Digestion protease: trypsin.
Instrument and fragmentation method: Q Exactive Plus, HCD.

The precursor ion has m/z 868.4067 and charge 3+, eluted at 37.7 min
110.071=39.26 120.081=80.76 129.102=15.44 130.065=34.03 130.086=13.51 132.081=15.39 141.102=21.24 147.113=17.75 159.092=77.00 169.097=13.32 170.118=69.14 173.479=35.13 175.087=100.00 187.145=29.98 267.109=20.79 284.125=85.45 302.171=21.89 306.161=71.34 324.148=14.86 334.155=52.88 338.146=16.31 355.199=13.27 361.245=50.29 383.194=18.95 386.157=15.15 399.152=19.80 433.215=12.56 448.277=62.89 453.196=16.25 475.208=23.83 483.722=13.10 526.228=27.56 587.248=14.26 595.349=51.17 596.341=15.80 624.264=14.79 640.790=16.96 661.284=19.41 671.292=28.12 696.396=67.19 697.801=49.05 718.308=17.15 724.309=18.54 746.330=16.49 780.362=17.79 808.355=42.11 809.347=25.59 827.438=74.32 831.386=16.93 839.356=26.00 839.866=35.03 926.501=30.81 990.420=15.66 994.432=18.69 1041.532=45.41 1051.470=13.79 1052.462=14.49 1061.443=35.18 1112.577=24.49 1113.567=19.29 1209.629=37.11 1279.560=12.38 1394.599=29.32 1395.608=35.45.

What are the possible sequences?
#1 FWAHEHWGLDDPADVMTFSK(hib)K: fairly confident

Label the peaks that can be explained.
284.125 int. DPA | 120.081 imm(F) | 159.092 imm(W) | 827.438 y6 | 306.161 a2 | 696.396 y5 | 448.277 y3 | 334.155 b2 | 595.349 y4 | 361.245 y2 | 697.801 b11++ | 1041.532 y8 | 808.355 b6 | 110.071 imm(H) | 1209.629 y10 | 1395.608 b11 M+1 | 926.501 y7 | 1394.599 b11 | 671.292 b5 | 526.228 b8++ | 839.356 b14++ | 1112.577 y9 | 475.208 int. AHEH | 302.171 int. SK(hib) | 141.102 int. PA-CO | 267.109 int. HE | 399.152 int. DDPA | 383.194 int. PADV | 994.432 b7 | 780.362 a6 | 147.113 y1 | 746.330 b12++ | 338.146 int. AHE | 129.102 y1-H2O | 324.148 int. HW | 1051.470 b8 | 130.086 y1-NH3 | 169.097 int. PA | 1279.560 b10